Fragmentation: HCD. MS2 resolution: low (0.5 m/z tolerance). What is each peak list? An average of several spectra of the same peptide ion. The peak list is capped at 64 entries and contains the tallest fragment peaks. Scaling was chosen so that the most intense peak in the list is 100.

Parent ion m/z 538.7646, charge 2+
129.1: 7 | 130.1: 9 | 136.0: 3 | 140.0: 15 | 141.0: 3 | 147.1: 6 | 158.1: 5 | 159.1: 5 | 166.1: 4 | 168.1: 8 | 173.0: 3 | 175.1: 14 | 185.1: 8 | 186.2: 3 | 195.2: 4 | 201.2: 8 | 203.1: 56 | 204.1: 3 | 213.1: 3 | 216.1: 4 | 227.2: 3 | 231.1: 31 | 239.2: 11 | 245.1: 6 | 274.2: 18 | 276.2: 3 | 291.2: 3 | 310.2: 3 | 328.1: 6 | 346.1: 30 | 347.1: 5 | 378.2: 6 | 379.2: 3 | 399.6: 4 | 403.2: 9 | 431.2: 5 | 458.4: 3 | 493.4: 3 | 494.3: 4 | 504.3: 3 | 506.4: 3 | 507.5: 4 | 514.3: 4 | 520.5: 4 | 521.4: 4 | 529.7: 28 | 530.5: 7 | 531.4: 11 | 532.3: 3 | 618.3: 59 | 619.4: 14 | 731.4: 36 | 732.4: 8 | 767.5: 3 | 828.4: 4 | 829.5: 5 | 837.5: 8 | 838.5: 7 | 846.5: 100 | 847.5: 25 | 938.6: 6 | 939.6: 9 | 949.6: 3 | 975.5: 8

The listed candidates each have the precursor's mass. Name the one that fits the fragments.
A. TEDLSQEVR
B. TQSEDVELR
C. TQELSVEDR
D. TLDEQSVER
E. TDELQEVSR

Best fit: A
b and y ions matched in the spectrum: 10 for A, 3 for B, 3 for C, 5 for D and 5 for E.

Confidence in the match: 99%
Interpreted peaks: 158.1 (y1-17) | 175.1 (y1) | 203.1 (a2) | 213.1 (b2-18) | 231.1 (b2) | 274.2 (y2) | 328.1 (b3-18) | 346.1 (b3) | 403.2 (y3) | 431.2 (a4) | 514.3 (y4-17) | 529.7 (precursor-18^2) | 531.4 (y4) | 532.3 (y4 13C) | 618.3 (y5) | 619.4 (y5 13C) | 731.4 (y6) | 732.4 (y6 13C) | 828.4 (y7-18) | 846.5 (y7) | 847.5 (y7 13C) | 975.5 (y8)